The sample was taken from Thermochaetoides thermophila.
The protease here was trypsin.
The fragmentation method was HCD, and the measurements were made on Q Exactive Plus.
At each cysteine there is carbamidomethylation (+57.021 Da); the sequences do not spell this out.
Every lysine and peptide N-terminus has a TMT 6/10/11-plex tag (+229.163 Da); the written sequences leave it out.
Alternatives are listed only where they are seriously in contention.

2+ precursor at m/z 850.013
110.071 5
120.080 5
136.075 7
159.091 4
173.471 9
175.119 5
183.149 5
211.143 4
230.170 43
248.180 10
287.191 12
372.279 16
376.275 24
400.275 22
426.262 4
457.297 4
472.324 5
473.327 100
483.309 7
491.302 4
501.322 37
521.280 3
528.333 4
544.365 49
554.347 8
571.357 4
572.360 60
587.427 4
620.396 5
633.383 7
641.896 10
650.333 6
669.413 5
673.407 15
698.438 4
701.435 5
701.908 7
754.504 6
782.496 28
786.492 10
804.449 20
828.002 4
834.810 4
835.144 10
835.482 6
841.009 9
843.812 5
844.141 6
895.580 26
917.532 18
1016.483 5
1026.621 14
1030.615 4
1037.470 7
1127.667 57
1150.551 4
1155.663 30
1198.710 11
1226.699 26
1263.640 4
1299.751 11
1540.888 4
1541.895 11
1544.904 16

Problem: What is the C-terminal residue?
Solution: Lysine, written K.

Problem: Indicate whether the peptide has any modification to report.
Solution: The answer is no.

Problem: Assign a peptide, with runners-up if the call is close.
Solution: GITAPILMEAPK [near certain]

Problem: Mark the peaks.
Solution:
y1 376.28
y2 473.33
y3 544.37
y4 673.41
y5 804.45
y6 917.53
y7 1030.62
y8 1127.67
y9 1198.71
y10 1299.75
b1 287.19
b2 400.28
b3 501.32
b4 572.36
b5 669.41
b6 782.50
b7 895.58
b8 1026.62
b9 1155.66
b10 1226.70
b3-18 483.31
b4-18 554.35
a2 372.28
a6 754.50
precursor-18^2 841.01
int PI-28 183.15
int PI 211.14
intact tag 230.17

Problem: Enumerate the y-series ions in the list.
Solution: y1, y2, y3, y4, y5, y6, y7, y8, y9 and y10.

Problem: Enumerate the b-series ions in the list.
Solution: b1, b2, b3, b4, b5, b6, b7, b8, b9 and b10.

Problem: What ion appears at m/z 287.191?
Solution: m/z 287.191 is assigned as b1, that is, the first residue (G), charge 1+.